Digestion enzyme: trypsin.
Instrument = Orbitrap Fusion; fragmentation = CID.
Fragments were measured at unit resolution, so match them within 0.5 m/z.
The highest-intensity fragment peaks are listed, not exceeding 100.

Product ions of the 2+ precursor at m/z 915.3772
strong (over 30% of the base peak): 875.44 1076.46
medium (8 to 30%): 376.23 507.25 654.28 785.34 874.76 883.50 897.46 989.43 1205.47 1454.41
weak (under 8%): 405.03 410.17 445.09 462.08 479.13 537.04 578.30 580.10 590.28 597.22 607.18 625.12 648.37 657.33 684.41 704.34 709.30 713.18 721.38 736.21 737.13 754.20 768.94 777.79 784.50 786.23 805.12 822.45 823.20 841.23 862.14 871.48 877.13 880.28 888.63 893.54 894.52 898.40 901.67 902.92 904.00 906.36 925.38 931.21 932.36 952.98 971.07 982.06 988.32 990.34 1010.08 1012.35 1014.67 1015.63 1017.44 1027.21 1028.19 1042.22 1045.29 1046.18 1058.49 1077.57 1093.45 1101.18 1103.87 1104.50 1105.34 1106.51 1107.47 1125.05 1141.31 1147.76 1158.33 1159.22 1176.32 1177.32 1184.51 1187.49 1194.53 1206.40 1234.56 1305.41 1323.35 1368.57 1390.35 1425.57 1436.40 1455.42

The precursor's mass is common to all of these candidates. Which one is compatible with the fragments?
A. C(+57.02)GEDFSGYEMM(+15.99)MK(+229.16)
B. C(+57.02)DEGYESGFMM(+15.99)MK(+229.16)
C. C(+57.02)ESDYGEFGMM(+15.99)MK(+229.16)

B fits best. b and y ions matched in the spectrum: 12 for A, 23 for B and 11 for C.

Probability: 0.98
Peaks accounted for:
y1: 376.23
y2: 507.25
y3: 654.28
y4: 785.34
y5: 932.36
y6: 989.43
y7: 1076.46
y8: 1205.47
y9: 1368.57
y10: 1425.57
y11^2+: 777.79
b3: 405.03
b5: 625.12
b6: 754.20
b7: 841.23
b9: 1045.29
b10: 1176.32
b11: 1323.35
b12: 1454.41
y8-18: 1187.49
b6-18: 736.21
b7-18: 823.20
b8-18: 880.28
b9-18: 1027.21
b10-18: 1158.33
b11-18: 1305.41
b12-18: 1436.40
a5: 597.22
parent-18^2+: 906.36
b6-18 isotope: 737.13
y4 isotope: 786.23
y6 isotope: 990.34
b9-18 isotope: 1028.19
b9 isotope: 1046.18
y7 isotope: 1077.57
b10-18 isotope: 1159.22
b10 isotope: 1177.32
y8 isotope: 1206.40
b12 isotope: 1455.42